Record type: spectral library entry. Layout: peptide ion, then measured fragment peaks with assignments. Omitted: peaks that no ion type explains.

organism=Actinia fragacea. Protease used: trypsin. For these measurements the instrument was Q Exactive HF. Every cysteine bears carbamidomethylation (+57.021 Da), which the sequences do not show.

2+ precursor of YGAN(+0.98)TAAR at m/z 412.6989
136.075=999 Imm-Y
661.324=559 y7
418.240=240 y4
221.092=205 b2
604.303=188 y6
533.266=149 y5
175.119=124 y1
193.097=78 a2
317.193=47 y3
189.087=40 N(+0.98)T-CO internal
158.092=26 y1-NH3
643.315=24 y7-H2O
229.129=23 y2-NH3
246.156=19 y2
112.087=17 Imm-R-NH3
217.081=16 N(+0.98)T internal
129.066=16 GA internal
515.256=14 y5-H2O
300.167=13 y3-NH3
292.129=12 b3
Probability correct: 99%

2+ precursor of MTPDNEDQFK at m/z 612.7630
496.718=999 y8²⁺
992.429=856 y8
129.102=739 y1-H2O
895.376=579 y7
205.100=577 a2
780.352=289 y6
147.112=267 y1
233.095=255 b2
120.081=193 Imm-F
130.086=191 y1-NH3
213.086=186 PD internal
571.198=159 PDNED internal
104.053=148 Imm-M
537.264=139 y4
185.092=125 PD-CO internal
488.202=110 y8-NH3²⁺
294.180=106 y2
666.306=102 y5
422.239=87 y3
101.071=87 Imm-Q
Probability correct: 99%

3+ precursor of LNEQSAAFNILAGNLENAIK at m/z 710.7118
929.500=999 y9
858.463=885 y8
1042.583=593 y10
120.080=425 Imm-F
975.445=355 b9
262.117=241 FN internal
445.276=233 y4
1088.530=231 b10
574.318=210 y5
714.336=202 b7
958.420=201 b9-NH3
228.133=180 b2
861.403=160 b8
697.311=140 b7-NH3
643.299=115 b6
844.380=114 b8-NH3
801.439=112 y7
485.232=110 b4
244.092=107 NE internal
147.112=105 y1
357.174=105 b3
260.195=101 y2
1071.507=94 b10-NH3
841.437=92 y8-NH3
687.400=92 y6
200.138=91 a2
912.474=87 y9-NH3
1155.664=85 y11
372.147=76 NEQ internal
375.200=74 FNI internal
333.154=73 AFN internal
Probability correct: 99%

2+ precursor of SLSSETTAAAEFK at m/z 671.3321
173.128=999 a2
201.123=416 b2
1141.534=397 y11
838.428=268 y8
129.102=220 y1-H2O
147.112=186 y1
737.379=174 y7
1054.507=161 y10
294.180=129 y2
636.338=127 y6
967.470=104 y9
494.259=103 y4
565.296=98 y5
120.081=81 Imm-F
270.145=77 b3-H2O
102.055=75 Imm-E
423.224=68 y3
130.086=68 y1-NH3
288.155=64 b3
Probability correct: 99%